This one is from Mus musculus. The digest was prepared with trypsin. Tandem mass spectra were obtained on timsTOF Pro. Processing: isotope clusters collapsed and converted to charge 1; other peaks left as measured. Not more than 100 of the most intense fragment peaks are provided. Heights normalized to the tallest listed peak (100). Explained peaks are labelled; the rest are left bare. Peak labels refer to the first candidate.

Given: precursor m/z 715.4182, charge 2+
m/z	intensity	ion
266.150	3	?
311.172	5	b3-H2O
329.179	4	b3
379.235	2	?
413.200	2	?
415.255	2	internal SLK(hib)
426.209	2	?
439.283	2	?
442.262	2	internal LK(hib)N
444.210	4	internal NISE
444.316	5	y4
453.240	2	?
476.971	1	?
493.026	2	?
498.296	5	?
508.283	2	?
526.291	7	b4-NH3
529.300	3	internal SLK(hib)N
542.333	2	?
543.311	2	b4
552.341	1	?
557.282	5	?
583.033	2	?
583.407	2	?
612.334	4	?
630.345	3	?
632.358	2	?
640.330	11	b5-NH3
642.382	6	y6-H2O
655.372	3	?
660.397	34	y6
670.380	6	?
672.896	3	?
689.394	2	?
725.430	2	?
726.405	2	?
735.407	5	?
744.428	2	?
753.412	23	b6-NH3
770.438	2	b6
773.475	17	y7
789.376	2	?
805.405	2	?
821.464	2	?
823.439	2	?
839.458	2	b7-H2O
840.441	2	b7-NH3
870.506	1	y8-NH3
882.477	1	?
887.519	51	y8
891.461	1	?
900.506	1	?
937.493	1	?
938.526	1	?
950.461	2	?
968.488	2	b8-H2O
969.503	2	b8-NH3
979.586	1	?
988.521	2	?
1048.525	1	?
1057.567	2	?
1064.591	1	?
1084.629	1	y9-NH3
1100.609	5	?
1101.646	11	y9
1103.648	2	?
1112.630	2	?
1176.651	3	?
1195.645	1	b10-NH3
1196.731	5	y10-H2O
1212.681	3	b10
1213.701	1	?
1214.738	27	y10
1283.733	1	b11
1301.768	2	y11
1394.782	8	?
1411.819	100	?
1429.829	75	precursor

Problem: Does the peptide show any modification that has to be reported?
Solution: Yes. Mods: hydroxyisobutyrylation on K4.

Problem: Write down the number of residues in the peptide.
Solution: Peptide length = 12 residues.

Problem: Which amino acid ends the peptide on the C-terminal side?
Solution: K (lysine).

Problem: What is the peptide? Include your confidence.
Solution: QSLK(hib)NISEIIAK
Confidence in the match: 90%